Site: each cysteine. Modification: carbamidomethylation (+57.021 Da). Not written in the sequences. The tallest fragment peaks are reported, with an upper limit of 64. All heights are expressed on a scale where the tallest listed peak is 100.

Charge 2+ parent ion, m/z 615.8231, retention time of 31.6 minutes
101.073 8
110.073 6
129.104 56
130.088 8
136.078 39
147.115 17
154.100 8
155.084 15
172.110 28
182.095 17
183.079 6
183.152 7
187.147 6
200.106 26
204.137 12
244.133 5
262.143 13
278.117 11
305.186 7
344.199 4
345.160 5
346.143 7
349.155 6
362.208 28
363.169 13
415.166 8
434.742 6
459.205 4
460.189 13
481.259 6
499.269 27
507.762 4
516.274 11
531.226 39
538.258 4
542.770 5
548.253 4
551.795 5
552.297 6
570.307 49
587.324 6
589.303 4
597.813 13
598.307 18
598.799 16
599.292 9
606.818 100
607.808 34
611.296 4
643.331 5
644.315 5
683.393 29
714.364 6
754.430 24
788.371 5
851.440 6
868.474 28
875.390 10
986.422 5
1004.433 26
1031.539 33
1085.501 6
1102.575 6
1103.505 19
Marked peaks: 147.115 (y1) | 204.137 (y2) | 305.186 (y3) | 362.208 (y4) | 499.269 (y5) | 570.307 (y6) | 683.393 (y7) | 754.430 (y8) | 868.474 (y9) | 434.742 (y9^2) | 1031.539 (y10) | 516.274 (y10^2) | 1102.575 (y11) | 551.795 (y11^2) | 200.106 (b2) | 363.169 (b3) | 548.253 (b5) | 542.770 (b11^2) | 129.104 (y1-H2O) | 130.088 (y1-NH3) | 344.199 (y4-H2O) | 481.259 (y5-H2O) | 552.297 (y6-H2O) | 851.440 (y9-NH3) | 507.762 (y10-NH3^2) | 182.095 (b2-H2O) | 183.079 (b2-NH3) | 345.160 (b3-H2O) | 346.143 (b3-NH3) | 459.205 (b4-H2O) | 460.189 (b4-NH3) | 531.226 (b5-NH3) | 643.331 (b6-H2O) | 644.315 (b6-NH3) | 714.364 (b7-H2O) | 101.073 (a1) | 172.110 (a2) | 606.818 (precursor-H2O^2) | 278.117 (int YN) | 349.155 (int AYN) | 110.073 (imm(H)) | 136.078 (imm(Y))
Interpretation: QAYNAIAHGTGK [0.99]
Modifications: none; Calculated monoisotopic mass: 1229.6153 Da; Error: +13.3 ppm; Backbone bonds with an ion: 11 of 11; Measured neutral mass: 1229.632 Da; Cleavage: one end was not made by the enzyme

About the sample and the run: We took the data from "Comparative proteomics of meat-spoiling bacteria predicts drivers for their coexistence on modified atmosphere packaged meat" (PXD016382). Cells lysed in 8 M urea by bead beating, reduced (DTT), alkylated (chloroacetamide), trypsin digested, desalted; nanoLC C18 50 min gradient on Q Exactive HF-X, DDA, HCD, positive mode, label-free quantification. Sample conditions: material: bacterial cells; medium: meat simulation medium; time: exponential growth phase. The digestion used trypsin. Mass spectrometer: Q Exactive HF-X. Fragmentation method: HCD.